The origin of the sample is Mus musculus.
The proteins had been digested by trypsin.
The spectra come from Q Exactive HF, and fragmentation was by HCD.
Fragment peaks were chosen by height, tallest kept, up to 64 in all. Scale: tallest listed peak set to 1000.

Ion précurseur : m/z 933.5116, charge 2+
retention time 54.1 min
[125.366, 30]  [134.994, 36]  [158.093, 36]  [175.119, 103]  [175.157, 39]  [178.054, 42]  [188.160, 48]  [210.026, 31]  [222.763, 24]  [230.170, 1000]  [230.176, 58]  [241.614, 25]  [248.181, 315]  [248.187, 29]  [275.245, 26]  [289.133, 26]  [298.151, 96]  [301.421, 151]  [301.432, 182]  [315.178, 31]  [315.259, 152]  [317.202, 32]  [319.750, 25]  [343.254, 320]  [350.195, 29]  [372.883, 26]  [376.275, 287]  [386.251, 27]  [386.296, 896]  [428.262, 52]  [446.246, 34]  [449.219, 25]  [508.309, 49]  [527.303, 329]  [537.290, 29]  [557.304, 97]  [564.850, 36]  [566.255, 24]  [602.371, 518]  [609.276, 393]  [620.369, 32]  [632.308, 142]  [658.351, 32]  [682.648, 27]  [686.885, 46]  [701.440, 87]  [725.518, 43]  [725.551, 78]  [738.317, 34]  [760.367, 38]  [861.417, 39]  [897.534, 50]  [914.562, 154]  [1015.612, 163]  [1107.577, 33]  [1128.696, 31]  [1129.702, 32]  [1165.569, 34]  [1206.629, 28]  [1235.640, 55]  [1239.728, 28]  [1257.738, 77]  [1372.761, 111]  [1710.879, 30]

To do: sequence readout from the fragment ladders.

Since the precursor at m/z 933.5116 has charge 2+, its neutral mass is 1865.009 Da.

Stepping through the y ions from the C-terminus, beginning from water plus a proton (19.018):
y1 376.275: +357.257 = K(+229.16)
y3 602.371: +226.096 = a gap consistent with E + P
y4 701.440: +99.069 = V
y6 914.562: +213.122 = a gap consistent with G + R, or N + V
y7 1015.612: +101.050 = T
y8 1128.696: +113.084 = L/I
y9 1257.738: +129.042 = E
y10 1372.761: +115.023 = D
Last y ion to MH+: 493.25 = a gap consistent with T + Y, after taking off the terminal +229.16

We read the b series from the N-terminus, starting from a proton (1.007):
b1 343.254: +342.247 = L/I with the terminal +229.16
b? 609.276: +266.022 = an unread stretch
b? 738.317: +129.041 = E
b? 1165.569: +427.252 = an unread stretch

Between the cleavages of b 343.254 and y 1372.761, by the precursor mass: 151.01 = C(+47.98)

These steps get as far as (+229.16)-LC(+47.98)DELT[213.122]V[226.096]K(+229.16), leaving the gaps open. Each L may be isoleucine.

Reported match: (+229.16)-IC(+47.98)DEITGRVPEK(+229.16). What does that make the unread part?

Gap 213.122 -> GR (213.123)
Gap 226.096 -> PE (226.095)
The peptide's calculated mass is 1864.997 Da.

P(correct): 0.90
Fragment ions:
ion	m/z
intact tag	230.170
y3	602.371
b3	609.276
b1	343.254
y1	376.275
y7	1015.612
y6	914.562
a1	315.259
y10	1372.761
y4	701.440
y9	1257.738
int(ITGR)	428.262
y6-NH3	897.534
y7++	508.309
y10++	686.885
y8++	564.850
b4	738.317
b8	1165.569
y9-H2O++	620.369
y8 isotope	1129.702
y8	1128.696
int(TGR)	315.178
y9-H2O	1239.728